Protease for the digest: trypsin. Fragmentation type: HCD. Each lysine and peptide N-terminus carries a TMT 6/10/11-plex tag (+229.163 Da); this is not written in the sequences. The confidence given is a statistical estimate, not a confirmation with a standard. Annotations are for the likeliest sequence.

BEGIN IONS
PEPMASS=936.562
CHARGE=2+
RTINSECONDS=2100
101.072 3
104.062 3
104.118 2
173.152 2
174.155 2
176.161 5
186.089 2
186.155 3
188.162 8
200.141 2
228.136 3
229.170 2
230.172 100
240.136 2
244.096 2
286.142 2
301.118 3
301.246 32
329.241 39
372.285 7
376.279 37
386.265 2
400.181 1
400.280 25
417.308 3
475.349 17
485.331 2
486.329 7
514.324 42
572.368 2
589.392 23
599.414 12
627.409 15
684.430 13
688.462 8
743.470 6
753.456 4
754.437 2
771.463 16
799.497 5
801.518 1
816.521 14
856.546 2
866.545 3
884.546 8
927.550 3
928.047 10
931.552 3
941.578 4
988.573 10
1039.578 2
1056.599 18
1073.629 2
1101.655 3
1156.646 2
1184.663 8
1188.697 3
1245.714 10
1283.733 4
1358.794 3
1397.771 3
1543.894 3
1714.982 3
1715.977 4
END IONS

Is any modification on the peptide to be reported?
The answer is no.

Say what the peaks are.
y1 376.279, y2 475.349, y3 589.392, y4 688.462, y5 816.521, y6 931.552, y7 988.573, y8 1101.655, y9 1188.697, y10 1245.714, y11 1358.794, b1 329.241, b2 400.280, b3 514.324, b4 627.409, b5 684.430, b6 771.463, b7 884.546, b8 941.578, b9 1056.599, b10 1184.663, b11 1283.733, b12 1397.771, y3-NH3 572.368, y5-NH3 799.497, b6-H2O 753.456, b6-NH3 754.437, b7-H2O 866.545, b9-NH3 1039.578, a1 301.246, a2 372.285, a3 486.329, a4 599.414, a6 743.470, precursor-H2O(2+) 927.550, precursor-NH3(2+) 928.047, int AN 186.089, int NL-CO 200.141, int NL 228.136, int DQ 244.096, int LGD 286.142, int GDQ 301.118, imm(Q) 101.072, tag ion 230.172

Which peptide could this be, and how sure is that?
VANLGSLGDQVNVK [very strong]

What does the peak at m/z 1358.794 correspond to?
The identity of the m/z 1358.794 peak is y11: the last 11 residues (LGSLGDQVNVK), charge 1+.

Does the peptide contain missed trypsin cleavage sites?
No.

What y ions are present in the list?
y1, y2, y3, y4, y5, y6, y7, y8, y9, y10 and y11.

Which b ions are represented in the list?
b1, b2, b3, b4, b5, b6, b7, b8, b9, b10, b11 and b12.